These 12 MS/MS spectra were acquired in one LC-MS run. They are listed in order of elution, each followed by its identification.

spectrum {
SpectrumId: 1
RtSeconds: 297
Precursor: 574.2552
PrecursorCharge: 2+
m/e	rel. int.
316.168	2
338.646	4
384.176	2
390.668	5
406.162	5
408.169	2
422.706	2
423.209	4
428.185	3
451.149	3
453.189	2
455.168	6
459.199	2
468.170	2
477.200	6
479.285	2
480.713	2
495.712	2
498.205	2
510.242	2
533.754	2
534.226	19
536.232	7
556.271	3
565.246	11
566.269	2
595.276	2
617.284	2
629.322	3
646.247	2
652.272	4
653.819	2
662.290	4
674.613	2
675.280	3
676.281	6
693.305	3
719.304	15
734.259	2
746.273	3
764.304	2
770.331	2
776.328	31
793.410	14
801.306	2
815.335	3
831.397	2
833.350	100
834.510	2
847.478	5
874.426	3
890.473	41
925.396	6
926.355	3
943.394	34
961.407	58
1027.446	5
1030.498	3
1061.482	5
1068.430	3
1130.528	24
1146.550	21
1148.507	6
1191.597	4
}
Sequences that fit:
1) SVQGGGQGAHSY - 0.99
Peak assignments:
833.350: y9
961.407: y10
943.394: y10-H2O
776.328: y8
534.226: y5
719.304: y7
565.246: precursor-H2O(2+)
477.200: y4
406.162: y3
662.290: y6
815.335: y9-H2O
459.199: y4-H2O
408.169: y9-H2O(2+)

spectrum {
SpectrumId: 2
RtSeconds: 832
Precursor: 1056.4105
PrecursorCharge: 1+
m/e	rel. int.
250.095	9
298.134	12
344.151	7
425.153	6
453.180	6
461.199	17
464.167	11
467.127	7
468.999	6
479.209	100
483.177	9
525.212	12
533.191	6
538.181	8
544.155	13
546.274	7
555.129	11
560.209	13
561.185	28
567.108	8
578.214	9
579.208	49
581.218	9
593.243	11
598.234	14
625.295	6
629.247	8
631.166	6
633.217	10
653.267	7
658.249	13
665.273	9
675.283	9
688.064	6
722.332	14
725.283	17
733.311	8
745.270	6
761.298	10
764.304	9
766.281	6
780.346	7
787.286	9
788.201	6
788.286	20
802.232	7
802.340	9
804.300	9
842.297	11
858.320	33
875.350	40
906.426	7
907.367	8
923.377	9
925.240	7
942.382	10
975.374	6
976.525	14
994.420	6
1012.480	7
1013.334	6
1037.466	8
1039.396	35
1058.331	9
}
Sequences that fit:
1) NYGENPEAY - 0.99
Peak assignments:
479.209: y4
875.350: b8
1039.396: precursor-NH3
858.320: b8-NH3
561.185: b5-NH3
461.199: y4-H2O
658.249: b6-NH3
560.209: b5-H2O
298.134: internal-PEA
464.167: b4
593.243: y5
942.382: y8
761.298: y7-H2O
675.283: b6
578.214: b5
787.286: b7-NH3
804.300: b7

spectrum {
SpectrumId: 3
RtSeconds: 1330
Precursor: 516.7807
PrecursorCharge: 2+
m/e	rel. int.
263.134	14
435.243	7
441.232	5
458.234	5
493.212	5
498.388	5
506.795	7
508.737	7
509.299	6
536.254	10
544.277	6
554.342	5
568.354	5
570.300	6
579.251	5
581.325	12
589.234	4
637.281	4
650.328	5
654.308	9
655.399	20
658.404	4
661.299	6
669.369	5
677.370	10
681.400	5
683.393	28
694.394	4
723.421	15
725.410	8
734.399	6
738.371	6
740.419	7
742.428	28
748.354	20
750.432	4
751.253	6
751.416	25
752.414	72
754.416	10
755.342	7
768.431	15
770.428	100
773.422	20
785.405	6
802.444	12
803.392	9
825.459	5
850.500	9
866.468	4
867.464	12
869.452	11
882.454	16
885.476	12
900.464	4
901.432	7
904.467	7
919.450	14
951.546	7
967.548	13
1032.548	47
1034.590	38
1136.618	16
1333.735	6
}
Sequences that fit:
1) VYGIHVTML - 0.98
Peak assignments:
770.428: b7
752.414: b7-H2O
1032.548: precursor
742.428: a7
263.134: b2
901.432: b8
570.300: b5
669.369: b6
458.234: y8-H2O(2+)

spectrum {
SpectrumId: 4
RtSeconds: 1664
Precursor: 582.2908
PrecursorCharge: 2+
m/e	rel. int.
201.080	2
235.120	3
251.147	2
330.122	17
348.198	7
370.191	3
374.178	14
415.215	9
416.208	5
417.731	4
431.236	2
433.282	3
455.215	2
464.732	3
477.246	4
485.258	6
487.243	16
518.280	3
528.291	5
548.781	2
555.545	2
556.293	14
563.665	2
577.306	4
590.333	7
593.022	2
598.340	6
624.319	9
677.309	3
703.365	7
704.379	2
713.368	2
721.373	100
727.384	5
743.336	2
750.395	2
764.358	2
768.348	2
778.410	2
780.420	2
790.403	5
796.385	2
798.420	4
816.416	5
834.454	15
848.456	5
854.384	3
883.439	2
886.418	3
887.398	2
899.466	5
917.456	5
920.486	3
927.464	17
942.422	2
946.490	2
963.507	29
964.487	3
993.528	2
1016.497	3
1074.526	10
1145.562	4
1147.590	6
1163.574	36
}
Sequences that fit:
1) AEELPHIHAF - 0.99
Peak assignments:
721.373: y6
1163.574: precursor
963.507: y8
927.464: b8
330.122: b3
834.454: y7
556.293: internal-PHIHA
374.178: y3
1074.526: y9-H2O
624.319: y5
348.198: internal-LPH
485.258: internal-PHIH
899.466: a8
790.403: b7
417.731: y7(2+)
477.246: internal-ELPH
677.309: b6
235.120: internal-PH
251.147: internal-HI

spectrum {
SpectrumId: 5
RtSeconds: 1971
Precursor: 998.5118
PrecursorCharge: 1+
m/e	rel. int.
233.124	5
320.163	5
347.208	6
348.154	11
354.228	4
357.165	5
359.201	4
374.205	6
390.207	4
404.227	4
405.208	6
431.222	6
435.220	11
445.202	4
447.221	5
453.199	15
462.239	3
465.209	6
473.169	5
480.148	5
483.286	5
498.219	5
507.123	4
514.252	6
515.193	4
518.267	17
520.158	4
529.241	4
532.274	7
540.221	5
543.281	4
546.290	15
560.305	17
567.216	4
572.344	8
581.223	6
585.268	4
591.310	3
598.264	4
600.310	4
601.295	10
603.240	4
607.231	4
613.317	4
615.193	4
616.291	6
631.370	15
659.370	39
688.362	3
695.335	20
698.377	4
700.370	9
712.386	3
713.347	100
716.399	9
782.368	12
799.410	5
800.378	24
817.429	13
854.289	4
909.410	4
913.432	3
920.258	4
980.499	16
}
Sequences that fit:
1) VVSPYLGTY - 0.99
Peak assignments:
713.347: y6
659.370: b6
800.378: y7
695.335: y6-H2O
980.499: precursor-H2O
631.370: a6
546.290: b5
817.429: b8
782.368: y7-H2O
435.220: y4-H2O
348.154: internal-SPY
716.399: b7
532.274: internal-PYLGT
374.205: internal-PYL
616.291: y5
431.222: internal-PYLG
447.221: internal-VSPY
698.377: b7-H2O

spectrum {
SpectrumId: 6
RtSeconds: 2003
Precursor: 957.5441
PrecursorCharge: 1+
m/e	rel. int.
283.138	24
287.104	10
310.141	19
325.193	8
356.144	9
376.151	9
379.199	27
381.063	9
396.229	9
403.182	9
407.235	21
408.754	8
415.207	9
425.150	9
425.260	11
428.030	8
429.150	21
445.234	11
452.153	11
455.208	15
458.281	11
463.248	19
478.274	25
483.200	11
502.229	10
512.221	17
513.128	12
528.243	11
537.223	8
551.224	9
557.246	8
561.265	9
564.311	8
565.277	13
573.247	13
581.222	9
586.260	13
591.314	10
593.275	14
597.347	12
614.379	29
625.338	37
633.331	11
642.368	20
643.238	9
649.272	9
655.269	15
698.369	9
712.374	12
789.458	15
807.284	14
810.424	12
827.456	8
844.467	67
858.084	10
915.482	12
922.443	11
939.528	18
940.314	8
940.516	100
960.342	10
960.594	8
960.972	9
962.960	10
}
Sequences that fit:
1) APRAVFPSI - 0.99
Peak assignments:
940.516: precursor-NH3
625.338: b6-NH3
379.199: b4-NH3
478.274: b5-NH3
642.368: b6
463.248: y4
939.528: precursor-H2O
445.234: y4-H2O
396.229: b4
325.193: b3

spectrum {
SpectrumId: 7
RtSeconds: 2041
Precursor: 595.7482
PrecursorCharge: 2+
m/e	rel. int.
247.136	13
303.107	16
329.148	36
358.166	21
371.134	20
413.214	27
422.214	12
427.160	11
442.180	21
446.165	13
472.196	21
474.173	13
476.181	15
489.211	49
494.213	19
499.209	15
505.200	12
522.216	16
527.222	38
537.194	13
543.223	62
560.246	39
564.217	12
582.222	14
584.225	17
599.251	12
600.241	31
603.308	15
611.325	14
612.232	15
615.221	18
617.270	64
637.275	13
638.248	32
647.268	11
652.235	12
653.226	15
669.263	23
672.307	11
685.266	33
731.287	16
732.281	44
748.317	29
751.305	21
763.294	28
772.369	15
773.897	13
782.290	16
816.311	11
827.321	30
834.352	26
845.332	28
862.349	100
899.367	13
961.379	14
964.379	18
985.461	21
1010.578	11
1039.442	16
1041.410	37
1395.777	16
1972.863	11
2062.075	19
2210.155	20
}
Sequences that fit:
1) TQQMAGMNFY - 0.99
Peak assignments:
862.349: b8
617.270: b6
543.223: b5-NH3
489.211: b4
560.246: b5
329.148: y2
685.266: y6-NH3
600.241: b6-NH3
748.317: b7
845.332: b8-NH3
834.352: a8
358.166: b3
303.107: internal-GMN
731.287: b7-NH3
961.379: y8
599.251: b6-H2O
816.311: y7-NH3

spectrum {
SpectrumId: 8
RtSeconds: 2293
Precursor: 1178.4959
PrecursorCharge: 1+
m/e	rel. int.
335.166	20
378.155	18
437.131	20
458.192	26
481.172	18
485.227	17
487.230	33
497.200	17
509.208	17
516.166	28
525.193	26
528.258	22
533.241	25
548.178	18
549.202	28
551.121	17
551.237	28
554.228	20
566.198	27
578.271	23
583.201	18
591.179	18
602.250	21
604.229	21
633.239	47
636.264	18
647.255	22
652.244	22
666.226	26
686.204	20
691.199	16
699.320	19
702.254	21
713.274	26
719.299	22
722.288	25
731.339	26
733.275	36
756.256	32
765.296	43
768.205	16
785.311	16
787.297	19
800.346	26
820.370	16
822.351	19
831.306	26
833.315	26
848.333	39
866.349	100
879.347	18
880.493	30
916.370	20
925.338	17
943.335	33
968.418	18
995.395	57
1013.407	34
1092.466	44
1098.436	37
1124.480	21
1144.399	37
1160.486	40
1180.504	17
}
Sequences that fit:
1) VYDDGTNTFF - 0.99
Peak assignments:
866.349: b8
995.395: b9-H2O
633.239: b6-H2O
765.296: b7
1160.486: precursor-H2O
848.333: b8-H2O
1013.407: b9
528.258: y4
916.370: y8
378.155: b3

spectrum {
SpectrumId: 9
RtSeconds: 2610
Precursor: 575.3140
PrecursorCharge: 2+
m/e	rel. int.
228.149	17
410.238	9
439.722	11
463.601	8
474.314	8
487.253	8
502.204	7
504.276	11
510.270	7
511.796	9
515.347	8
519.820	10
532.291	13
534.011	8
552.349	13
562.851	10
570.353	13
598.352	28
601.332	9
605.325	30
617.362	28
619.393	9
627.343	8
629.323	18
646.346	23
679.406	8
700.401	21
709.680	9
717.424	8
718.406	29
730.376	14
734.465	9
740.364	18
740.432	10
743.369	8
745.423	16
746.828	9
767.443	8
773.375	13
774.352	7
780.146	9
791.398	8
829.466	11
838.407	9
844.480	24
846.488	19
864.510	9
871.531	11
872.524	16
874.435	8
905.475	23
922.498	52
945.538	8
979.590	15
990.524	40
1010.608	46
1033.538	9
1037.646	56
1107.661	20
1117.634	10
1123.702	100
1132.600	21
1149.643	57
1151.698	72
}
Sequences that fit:
1) VQLKEFVTW - 0.90
Peak assignments:
922.498: y7
598.352: b5
844.480: b7
905.475: y7-NH3
745.423: b6
570.353: a5
1033.538: y8-NH3
945.538: b8
717.424: a6
791.398: y6-H2O

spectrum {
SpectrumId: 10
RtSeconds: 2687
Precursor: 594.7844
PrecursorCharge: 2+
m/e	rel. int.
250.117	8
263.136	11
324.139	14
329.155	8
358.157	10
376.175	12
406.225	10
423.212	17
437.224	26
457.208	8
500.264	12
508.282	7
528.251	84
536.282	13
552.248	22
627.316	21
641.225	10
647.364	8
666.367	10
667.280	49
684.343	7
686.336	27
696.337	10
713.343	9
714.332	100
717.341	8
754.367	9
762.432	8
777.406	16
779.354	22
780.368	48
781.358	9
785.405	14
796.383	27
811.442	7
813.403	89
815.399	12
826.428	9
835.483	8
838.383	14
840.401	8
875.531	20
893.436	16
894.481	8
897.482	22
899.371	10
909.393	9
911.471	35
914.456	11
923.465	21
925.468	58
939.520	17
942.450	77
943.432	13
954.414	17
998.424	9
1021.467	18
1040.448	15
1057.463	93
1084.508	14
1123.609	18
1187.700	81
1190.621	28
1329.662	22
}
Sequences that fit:
1) NYIHWVEDL - 0.99
Peak assignments:
714.332: b5
1057.463: b8
813.403: b6
528.251: b4
942.450: b7
780.368: y6-H2O
911.471: y7
686.336: a5
796.383: b6-NH3
437.224: internal-IHW
552.248: internal-HWVE
423.212: internal-HWV
893.436: y7-H2O
1040.448: b8-NH3
785.405: a6
500.264: a4
376.175: y3
914.456: a7
696.337: b5-H2O
358.157: y3-H2O
781.358: y6-H2O M+1
250.117: a2

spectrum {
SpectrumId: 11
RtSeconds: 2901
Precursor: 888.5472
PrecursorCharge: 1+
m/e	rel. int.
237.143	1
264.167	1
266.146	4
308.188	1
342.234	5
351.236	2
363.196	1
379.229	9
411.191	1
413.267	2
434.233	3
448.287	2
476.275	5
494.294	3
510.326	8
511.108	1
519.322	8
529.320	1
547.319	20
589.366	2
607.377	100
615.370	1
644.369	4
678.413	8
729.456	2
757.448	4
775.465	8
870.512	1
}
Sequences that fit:
1) LPAPPAPLL - 0.99
Peak assignments:
607.377: y6
547.319: b6
379.229: b4
775.465: y8
678.413: y7
510.326: y5
519.322: a6
342.234: y3
476.275: b5
757.448: b8
644.369: b7
266.146: internal-PAP
434.233: internal-PAPPA
448.287: a5
729.456: a8
413.267: y4
351.236: a4
363.196: internal-PAPP
529.320: b6-H2O

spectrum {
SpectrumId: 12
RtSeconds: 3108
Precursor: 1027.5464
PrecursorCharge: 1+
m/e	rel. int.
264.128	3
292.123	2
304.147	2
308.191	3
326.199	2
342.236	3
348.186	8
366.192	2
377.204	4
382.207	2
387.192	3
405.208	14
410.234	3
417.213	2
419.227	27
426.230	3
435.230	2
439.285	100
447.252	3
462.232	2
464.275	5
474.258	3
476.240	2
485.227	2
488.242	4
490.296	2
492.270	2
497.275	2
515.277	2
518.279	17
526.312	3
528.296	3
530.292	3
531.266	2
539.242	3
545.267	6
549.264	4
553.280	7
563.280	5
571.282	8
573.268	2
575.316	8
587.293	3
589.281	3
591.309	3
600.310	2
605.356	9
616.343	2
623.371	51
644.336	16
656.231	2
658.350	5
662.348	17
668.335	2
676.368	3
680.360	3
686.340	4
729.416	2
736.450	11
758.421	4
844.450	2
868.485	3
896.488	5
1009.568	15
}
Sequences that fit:
1) AYIAVGSISF - 0.99
Peak assignments:
419.227: b4
662.348: b7
644.336: b7-H2O
348.186: b3
575.316: b6
591.309: y6-H2O
680.360: y7
447.252: internal-YIAV
844.450: b9-H2O
Further peaks fit a co-eluting peptide: QYLPSPPLL [z=1] - b2 292.123, y3 342.236, b3 405.208, y4 439.285, y6 623.371, b6 686.340, y7 736.450, b8 896.488

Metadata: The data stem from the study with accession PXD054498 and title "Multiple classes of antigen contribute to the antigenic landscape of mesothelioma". Material from Homo sapiens was analysed. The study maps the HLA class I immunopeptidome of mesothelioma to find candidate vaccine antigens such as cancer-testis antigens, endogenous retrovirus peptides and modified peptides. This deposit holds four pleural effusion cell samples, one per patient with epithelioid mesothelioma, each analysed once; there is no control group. The sample: material: pleural effusion cells; clinical group: epithelioid malignant pleural mesothelioma; extract: HLA class I peptides (W6/32 immunoprecipitation). Enzyme field: none; sample not digested. The data come from Bruker Daltonics timsTOF series.